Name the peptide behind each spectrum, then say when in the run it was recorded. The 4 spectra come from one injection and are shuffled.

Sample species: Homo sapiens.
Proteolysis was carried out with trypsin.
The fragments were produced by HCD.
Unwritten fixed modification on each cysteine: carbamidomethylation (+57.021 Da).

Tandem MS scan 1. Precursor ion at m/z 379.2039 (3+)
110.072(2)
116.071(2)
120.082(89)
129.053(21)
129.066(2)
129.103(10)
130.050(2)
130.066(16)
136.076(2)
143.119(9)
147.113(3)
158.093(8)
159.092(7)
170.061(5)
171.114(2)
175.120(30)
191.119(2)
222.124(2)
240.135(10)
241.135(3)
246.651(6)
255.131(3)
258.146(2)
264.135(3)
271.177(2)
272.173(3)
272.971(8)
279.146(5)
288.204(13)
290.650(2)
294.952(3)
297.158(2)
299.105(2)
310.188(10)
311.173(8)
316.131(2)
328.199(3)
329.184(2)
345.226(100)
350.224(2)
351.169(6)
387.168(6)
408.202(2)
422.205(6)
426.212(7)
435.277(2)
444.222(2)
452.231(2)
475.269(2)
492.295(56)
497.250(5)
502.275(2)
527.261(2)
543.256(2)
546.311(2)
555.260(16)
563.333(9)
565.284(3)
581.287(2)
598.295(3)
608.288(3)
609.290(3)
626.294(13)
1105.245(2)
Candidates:
#1 EKWEAFGLR | 99%
Marked peaks: 345.226 is y3 | 120.082 is imm. F | 492.295 is y4 | 175.120 is y1 | 555.260 is b4-H2O | 626.294 is b5-H2O | 288.204 is y2 | 240.135 is b2-H2O | 143.119 is int GL-CO | 563.333 is y5 | 158.093 is y1-NH3 | 159.092 is imm. W | 426.212 is b3-H2O | 246.651 is y4(2+) | 387.168 is int WEA | 241.135 is b2-H2O 13C | 328.199 is y3-NH3 | 258.146 is b2 | 171.114 is int GL | 316.131 is int WE | 271.177 is y2-NH3 | 475.269 is y4-NH3 | 546.311 is y5-NH3 | 444.222 is b3
RT (min): 43.1

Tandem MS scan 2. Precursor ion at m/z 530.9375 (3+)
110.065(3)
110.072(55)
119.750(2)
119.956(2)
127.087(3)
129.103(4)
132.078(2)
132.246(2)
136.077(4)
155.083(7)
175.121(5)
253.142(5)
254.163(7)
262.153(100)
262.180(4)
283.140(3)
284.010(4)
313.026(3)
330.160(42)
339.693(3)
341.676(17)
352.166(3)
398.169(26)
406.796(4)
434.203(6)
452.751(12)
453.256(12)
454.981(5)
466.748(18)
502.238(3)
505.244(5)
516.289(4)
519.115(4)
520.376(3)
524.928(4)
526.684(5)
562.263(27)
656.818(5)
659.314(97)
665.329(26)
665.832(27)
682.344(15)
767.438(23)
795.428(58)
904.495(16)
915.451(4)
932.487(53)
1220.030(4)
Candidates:
#1 RPHQYLHPGAGDSR | 99%
Marked peaks: 262.153 is y2 | 659.314 is y7 | 795.428 is b6 | 110.072 is imm. H | 932.487 is b7 | 330.160 is y7(2+) | 562.263 is y6 | 665.832 is b12(2+) 13C | 398.169 is int PGAGD | 665.329 is b12(2+) | 767.438 is a6 | 466.748 is b7(2+) | 341.676 is b5(2+) | 904.495 is a7 | 682.344 is b5 | 155.083 is int PG | 254.163 is b2 | 434.203 is y4 | 656.818 is b12-NH3(2+) | 505.244 is y5 | 175.121 is y1 | 915.451 is b7-NH3 | 524.928 is precursor-H2O(3+) | 136.077 is imm. Y | 283.140 is int PGAG | 127.087 is int PG-CO
RT (min): 21.5

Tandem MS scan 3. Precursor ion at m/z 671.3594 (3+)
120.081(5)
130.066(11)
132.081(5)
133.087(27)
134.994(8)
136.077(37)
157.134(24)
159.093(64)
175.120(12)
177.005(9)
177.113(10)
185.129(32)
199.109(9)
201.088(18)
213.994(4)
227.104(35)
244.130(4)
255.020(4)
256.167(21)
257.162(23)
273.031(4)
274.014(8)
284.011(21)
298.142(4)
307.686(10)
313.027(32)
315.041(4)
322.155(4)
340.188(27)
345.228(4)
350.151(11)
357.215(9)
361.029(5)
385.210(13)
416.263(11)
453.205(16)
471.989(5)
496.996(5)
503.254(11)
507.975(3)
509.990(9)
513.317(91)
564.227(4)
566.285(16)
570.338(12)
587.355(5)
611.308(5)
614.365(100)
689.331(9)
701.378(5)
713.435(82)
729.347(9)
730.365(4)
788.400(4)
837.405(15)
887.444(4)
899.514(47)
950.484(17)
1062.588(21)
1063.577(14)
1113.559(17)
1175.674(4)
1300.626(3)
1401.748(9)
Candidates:
#1 ALAEPEPEIYWVTPAGLR | 99%
Marked peaks: 614.365 is y6 | 513.317 is y5 | 713.435 is y7 | 159.093 is imm. W | 899.514 is y8 | 136.077 is imm. Y | 227.104 is int EP | 185.129 is b2 | 340.188 is int PEI | 157.134 is a2 | 257.162 is y5(2+) | 256.167 is b3 | 1062.588 is y9 | 201.088 is int AE | 1113.559 is b10 | 950.484 is b9 | 566.285 is int PEPEI | 837.405 is b8 | 385.210 is b4 | 175.120 is y1 | 416.263 is y4 | 503.254 is int PEIY | 350.151 is int YW | 307.686 is y6(2+) | 729.347 is int PEPEIY | 689.331 is int PEIYW | 199.109 is int TP | 357.215 is a4 | 1401.748 is y12 | 611.308 is b6 | 701.378 is y12(2+) | 1175.674 is y10 | 322.155 is int YW-CO | 345.228 is y3 | 298.142 is int AEP | 788.400 is int PEIYWV
RT (min): 63.1

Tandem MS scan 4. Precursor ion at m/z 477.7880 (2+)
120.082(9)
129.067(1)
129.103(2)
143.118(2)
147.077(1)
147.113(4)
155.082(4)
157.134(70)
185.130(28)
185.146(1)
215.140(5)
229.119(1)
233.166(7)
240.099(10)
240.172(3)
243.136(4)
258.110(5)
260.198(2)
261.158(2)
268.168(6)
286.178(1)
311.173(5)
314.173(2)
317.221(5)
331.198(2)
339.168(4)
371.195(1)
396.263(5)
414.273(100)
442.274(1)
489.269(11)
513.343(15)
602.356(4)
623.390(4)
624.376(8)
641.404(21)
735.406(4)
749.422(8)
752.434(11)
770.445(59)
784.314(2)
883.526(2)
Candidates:
#1 ALEQVPGLK | 99%
Marked peaks: 414.273 is y4 | 157.134 is a2 | 770.445 is y7 | 185.130 is b2 | 641.404 is y6 | 513.343 is y5 | 752.434 is y7-H2O | 240.099 is int EQ-H2O | 624.376 is y6-NH3 | 268.168 is int PGL | 258.110 is int EQ | 396.263 is y4-H2O | 317.221 is y3 | 215.140 is int LE-CO | 243.136 is int LE | 147.113 is y1 | 155.082 is int PG | 260.198 is y2 | 129.103 is y1-H2O | 314.173 is b3 | 883.526 is y8 | 371.195 is int LEQ | 286.178 is a3
RT (min): 36.2